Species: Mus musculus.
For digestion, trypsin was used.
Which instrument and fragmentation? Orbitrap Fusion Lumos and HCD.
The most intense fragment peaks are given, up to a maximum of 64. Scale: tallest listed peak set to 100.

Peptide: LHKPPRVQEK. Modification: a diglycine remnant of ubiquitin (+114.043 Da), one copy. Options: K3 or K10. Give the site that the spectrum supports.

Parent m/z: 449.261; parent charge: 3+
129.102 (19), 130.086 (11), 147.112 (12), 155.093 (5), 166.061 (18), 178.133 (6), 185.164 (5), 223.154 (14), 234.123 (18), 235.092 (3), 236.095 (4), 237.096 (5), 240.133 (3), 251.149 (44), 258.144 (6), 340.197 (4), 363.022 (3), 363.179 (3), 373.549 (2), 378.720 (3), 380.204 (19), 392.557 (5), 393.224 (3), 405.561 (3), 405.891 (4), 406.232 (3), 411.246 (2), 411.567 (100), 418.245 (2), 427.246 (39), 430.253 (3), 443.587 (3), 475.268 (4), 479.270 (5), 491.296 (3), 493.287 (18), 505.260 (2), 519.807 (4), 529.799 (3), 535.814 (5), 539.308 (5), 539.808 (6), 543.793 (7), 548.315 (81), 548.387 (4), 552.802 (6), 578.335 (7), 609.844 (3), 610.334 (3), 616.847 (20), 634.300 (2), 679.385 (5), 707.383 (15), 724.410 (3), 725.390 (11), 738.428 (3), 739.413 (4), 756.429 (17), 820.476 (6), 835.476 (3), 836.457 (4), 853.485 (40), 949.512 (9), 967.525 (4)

Modification at K3 explains y7(2+) at 427.246, b3 at 493.287 and y7 at 853.485; modification at K10 does not. Site = K3; peptide = LHK[GG]PPRVQEK.

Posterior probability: 0.99
Peaks accounted for:
y1: 147.112
y6: 756.429
y6(2+): 378.720
y7: 853.485
y7(2+): 427.246
y8(2+): 548.315
y9(2+): 616.847
y9(3+): 411.567
b2: 251.149
b3: 493.287
b8(2+): 535.814
y1-H2O: 129.102
y1-NH3: 130.086
y2-H2O: 258.144
y6-H2O: 738.428
y6-NH3: 739.413
y7-H2O: 835.476
y7-NH3: 836.457
y7-H2O(2+): 418.245
y8-H2O(2+): 539.308
a2: 223.154
precursor-NH3(3+): 443.587
internal-K[GG]P: 340.197
internal-HK[GG]: 380.204
internal-PPRVQ: 578.335
internal-PPRVQE: 707.383
y8-H2O(2+)+i: 539.808